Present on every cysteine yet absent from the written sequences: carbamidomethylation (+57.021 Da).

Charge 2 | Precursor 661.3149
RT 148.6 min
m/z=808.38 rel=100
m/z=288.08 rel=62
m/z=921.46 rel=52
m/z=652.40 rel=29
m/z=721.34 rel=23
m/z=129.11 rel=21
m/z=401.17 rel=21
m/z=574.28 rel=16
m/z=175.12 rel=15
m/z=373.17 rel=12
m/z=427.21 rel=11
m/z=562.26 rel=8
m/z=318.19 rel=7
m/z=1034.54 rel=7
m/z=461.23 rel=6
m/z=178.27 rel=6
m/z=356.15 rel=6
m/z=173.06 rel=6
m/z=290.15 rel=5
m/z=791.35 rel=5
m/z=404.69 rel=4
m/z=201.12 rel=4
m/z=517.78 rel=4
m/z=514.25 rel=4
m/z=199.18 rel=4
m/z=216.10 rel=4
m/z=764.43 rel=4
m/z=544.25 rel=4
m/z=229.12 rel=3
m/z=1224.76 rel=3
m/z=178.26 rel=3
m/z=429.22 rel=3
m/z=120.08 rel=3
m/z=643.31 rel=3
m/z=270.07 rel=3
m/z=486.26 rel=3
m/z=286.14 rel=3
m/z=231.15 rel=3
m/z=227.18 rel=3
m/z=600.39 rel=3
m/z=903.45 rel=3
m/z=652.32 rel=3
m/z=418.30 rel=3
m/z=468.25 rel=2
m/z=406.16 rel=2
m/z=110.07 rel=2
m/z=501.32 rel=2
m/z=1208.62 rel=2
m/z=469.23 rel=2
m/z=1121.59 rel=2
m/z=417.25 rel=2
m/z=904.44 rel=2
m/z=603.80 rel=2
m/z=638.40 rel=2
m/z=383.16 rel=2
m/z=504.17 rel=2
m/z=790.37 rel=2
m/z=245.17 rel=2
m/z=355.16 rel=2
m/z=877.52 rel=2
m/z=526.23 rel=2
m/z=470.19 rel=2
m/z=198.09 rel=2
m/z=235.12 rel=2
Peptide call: DGDLLSFFHDR (0.99)
Mods: none
Chemical formula: C59H84N16O19
Calculated mass: 1320.6099 Da
Error: +4.1 ppm
Bond coverage: 10 of 10
From protein: Glycine--tRNA ligase beta subunit (glyS, Q2KBT5)
Organism: Rhizobium etli
Measured neutral mass: 1320.615 Da
Residues whose order the peaks leave open: none
Fragment assignments: 110.07 = imm(H), 120.08 = imm(F), 173.06 = b2, 175.12 = y1, 199.18 = internal LL-CO, 201.12 = internal LS, 227.18 = internal LL, 229.12 = internal DL, 270.07 = b3-H2O, 286.14 = internal GDL, 288.08 = b3, 290.15 = y2, 373.17 = a4, 383.16 = b4-H2O, 401.17 = b4, 404.69 = y6++, 427.21 = y3, 461.23 = y7++, 486.26 = a5, 514.25 = b5, 517.78 = y8++, 574.28 = y4, 603.80 = y10++, 652.32 = parent-H2O++, 721.34 = y5, 790.37 = y6-H2O, 791.35 = y6-NH3, 808.38 = y6, 903.45 = y7-H2O, 904.44 = y7-NH3, 921.46 = y7, 1034.54 = y8

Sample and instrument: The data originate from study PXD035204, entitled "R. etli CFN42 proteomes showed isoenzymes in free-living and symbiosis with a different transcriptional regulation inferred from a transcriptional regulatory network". This one is from Rhizobium etli CFN 42. Sample conditions: strain: CFN42; material: bacteroids from root nodules; setting: symbiosis with Phaseolus vulgaris; time: 18 days post-inoculation. Proteins were cut into peptides with trypsin. MS/MS on LTQ, fragmentation by HCD.